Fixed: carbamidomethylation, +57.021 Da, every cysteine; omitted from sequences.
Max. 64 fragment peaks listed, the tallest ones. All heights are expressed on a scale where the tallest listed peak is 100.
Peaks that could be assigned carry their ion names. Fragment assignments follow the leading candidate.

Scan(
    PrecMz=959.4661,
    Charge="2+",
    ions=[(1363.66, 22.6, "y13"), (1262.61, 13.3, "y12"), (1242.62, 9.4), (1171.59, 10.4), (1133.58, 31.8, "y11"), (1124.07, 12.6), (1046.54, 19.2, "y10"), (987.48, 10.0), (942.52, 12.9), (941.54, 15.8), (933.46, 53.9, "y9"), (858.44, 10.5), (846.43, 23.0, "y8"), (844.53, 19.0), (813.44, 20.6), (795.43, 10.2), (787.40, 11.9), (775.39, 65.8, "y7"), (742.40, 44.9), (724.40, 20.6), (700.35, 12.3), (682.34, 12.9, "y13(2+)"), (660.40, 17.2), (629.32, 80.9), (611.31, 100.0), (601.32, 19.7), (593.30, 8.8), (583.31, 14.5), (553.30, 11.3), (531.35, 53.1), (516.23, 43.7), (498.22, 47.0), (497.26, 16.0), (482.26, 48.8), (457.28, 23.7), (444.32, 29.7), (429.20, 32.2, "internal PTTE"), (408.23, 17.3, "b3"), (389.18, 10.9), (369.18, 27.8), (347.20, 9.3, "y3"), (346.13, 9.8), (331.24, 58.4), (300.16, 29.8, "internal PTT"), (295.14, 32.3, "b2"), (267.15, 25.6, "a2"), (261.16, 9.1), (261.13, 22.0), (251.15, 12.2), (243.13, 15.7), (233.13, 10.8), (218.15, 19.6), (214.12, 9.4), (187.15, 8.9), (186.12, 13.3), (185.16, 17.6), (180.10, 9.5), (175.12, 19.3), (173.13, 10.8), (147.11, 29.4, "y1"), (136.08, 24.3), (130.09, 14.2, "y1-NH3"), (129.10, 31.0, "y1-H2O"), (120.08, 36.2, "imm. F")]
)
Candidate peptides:
1) FFLM(+15.99)TESISAPTTEAEK [confident]
Error: +5.2 ppm; Intensity explained: 32%; Cleavages seen: 11 of 16; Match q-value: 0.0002; Precursor neutral mass: 1916.918 Da

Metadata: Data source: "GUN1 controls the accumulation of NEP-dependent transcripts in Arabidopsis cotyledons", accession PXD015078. The origin of the sample is Arabidopsis thaliana. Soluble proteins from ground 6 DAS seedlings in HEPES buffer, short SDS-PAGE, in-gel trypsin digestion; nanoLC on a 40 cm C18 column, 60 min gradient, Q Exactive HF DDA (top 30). Sample conditions: strain: Col-0; genotype: wild type; material: seedlings (cotyledons); treatment: none (no lincomycin); time: 6 days after sowing; extract: soluble protein fraction. Cleavage enzyme: trypsin.